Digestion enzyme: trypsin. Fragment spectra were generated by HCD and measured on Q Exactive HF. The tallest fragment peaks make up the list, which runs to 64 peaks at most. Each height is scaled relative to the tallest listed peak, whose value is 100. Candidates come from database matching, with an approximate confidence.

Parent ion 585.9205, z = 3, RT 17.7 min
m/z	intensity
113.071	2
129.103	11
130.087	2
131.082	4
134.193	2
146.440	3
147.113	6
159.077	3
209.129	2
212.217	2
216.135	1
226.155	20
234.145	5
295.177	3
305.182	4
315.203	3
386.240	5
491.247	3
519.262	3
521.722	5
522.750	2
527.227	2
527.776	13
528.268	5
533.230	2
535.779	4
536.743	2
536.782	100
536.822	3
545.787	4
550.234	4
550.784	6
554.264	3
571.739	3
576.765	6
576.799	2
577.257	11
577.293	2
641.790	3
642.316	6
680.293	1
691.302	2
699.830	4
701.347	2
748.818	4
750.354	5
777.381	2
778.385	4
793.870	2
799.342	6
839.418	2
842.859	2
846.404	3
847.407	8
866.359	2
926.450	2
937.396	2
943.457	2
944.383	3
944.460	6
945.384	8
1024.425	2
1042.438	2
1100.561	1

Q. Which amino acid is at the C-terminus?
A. Residue: lysine (K).

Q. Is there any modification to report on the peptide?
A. Yes, the following: phosphorylation on S6.

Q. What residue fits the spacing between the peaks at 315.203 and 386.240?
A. Gap of 71.037 observed, consistent with residue mass 71.037 for alanine (A).

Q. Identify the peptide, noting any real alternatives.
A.
1. ASTDNS[Phospho]PSSKAEDAPAK, high

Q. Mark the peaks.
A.
- 147.113: y1
- 315.203: y3
- 386.240: y4
- 701.347: y7
- 1100.561: y11
- 550.784: y11^2
- 691.302: y13^2
- 748.818: y14^2
- 799.342: y15^2
- 533.230: y15^3
- 842.859: y16^2
- 159.077: b2
- 129.103: y1-H2O
- 130.087: y1-NH3
- 642.316: y13-H3PO4^2
- 699.830: y14-H3PO4^2
- 750.354: y15-H3PO4^2
- 793.870: y16-H3PO4^2
- 131.082: a2